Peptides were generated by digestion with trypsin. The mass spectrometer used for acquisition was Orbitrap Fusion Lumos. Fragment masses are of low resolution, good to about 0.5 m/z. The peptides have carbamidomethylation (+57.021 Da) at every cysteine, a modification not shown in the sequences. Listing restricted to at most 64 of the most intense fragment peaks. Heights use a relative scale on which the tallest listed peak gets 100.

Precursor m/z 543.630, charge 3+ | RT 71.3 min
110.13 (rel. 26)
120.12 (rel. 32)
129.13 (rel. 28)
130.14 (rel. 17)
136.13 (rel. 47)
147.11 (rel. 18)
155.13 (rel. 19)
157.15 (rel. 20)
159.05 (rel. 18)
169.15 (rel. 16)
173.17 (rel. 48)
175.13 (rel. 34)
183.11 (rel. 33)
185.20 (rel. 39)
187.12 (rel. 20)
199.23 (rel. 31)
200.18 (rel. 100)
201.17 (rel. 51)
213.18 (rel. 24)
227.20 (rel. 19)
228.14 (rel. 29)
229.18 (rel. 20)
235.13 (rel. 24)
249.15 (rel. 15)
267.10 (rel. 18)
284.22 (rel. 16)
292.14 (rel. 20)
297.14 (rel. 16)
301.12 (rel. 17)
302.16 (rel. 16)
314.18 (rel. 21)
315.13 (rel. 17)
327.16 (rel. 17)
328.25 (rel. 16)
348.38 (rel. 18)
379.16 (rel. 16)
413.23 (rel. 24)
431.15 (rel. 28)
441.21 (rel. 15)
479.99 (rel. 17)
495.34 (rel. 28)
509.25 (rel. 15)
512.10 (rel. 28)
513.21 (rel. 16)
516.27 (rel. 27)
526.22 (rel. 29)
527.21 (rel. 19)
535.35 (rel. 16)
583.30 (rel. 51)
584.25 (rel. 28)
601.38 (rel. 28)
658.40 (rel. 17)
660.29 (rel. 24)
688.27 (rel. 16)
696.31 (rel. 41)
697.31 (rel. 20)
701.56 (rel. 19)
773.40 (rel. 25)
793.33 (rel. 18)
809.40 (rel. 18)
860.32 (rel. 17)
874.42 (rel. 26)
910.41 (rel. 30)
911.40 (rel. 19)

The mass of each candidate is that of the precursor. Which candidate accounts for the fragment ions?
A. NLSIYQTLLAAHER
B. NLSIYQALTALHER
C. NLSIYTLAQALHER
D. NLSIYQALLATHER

A - NLSIYQTLLAAHER.

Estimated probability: 0.99
Marked peaks: 200.18 = a2, 583.30 = y5, 136.13 = imm Y, 696.31 = y6, 175.13 = y1, 910.41 = y8, 228.14 = b2, 512.10 = y4, 601.38 = y10 2+, 110.13 = imm H, 697.31 = y6 13C, 292.14 = y5 2+, 701.56 = y12 2+, 911.40 = y8 13C, 809.40 = y7, 297.14 = b3-H2O, 441.21 = y3